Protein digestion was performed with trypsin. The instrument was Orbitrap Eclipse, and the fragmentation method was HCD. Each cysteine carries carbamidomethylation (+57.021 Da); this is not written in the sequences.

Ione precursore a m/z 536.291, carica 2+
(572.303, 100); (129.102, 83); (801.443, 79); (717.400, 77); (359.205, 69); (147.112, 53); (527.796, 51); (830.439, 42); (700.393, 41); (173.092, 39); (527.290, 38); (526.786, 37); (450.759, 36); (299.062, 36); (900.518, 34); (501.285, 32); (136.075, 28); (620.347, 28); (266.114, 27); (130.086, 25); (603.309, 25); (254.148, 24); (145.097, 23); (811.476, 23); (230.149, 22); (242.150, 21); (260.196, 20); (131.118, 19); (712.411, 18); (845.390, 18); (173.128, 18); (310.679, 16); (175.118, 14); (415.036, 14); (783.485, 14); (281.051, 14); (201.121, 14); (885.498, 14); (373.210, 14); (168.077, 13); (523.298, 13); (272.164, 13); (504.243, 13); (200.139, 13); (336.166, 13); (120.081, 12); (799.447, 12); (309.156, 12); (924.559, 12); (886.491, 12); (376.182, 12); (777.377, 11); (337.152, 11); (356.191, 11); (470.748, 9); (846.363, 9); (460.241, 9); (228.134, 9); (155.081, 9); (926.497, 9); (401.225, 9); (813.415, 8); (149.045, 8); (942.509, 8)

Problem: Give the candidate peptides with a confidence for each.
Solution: LQNIVDNQK (confidence 0.85); or QGPAPPPGPPR via the M+1 peak (confidence 0.10)
The fragments do not clearly separate these candidates.

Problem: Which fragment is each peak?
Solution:
- 129.102: y1-H2O
- 130.086: y1-NH3
- 147.112: y1
- 242.150: b2
- 356.191: b3
- 470.748: y8-H2O^2
- 504.243: y4
- 527.290: prec-H2O^2
- 603.309: y5
- 813.415: y7-NH3
- 830.439: y7

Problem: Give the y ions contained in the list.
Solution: y1, y4, y5 and y7.